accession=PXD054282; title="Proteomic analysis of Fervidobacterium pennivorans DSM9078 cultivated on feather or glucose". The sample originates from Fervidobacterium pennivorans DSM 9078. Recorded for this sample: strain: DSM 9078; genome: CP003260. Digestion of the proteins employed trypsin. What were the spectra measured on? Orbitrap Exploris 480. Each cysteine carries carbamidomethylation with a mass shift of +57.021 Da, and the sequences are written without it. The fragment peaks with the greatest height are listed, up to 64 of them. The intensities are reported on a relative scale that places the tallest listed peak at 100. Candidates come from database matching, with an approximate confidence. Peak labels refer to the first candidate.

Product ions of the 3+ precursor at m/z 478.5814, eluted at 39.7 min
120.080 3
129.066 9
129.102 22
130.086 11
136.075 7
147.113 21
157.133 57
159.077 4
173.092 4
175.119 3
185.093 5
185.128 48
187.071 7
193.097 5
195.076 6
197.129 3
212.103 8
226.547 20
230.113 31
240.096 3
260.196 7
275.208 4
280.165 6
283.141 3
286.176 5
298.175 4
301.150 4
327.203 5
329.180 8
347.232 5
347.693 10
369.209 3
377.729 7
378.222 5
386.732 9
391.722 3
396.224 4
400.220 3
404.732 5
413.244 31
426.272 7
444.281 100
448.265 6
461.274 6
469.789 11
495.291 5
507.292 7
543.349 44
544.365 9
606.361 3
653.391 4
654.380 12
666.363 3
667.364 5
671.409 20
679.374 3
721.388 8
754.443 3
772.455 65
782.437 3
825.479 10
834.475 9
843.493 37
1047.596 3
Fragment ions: y1 +K at 147.113, y2 +K at 275.208, y4 +TM at 507.292, y5 +V at 606.361, y6 +D at 721.388, y7 +L at 834.475, y10 +GGV at 1047.596, b2 +AG at 129.066, y1-H2O at 129.102, y1-NH3 at 130.086, b3-H2O at 240.096, a3 at 230.113
Candidate: AGEEGGVLDVTMKK
Confidence in the match: 0.90
PTMs: none
Elemental formula: C60H104N16O22S
Theoretical neutral mass: 1432.7232 Da
Precursor error: -0.6 ppm
Matched intensity: 16%
Source protein: Type II secretory pathway, component PulF (Ferpe_1670, H9UDY5)
Position in protein: 149-162
Species: Fervidobacterium pennivorans
Measured neutral mass: 1432.722 Da
Order not shown by the fragments: A1-G2, G5-V7, T11-M12
Further peaks fit a co-eluting peptide: LATQVPSIK/2 at m/z 478.79, with b2 at 185.128, y2 at 260.196, b3 at 286.176, y4 at 444.281, y5 at 543.349, y6 at 671.409, y7 at 772.455, y8 at 843.493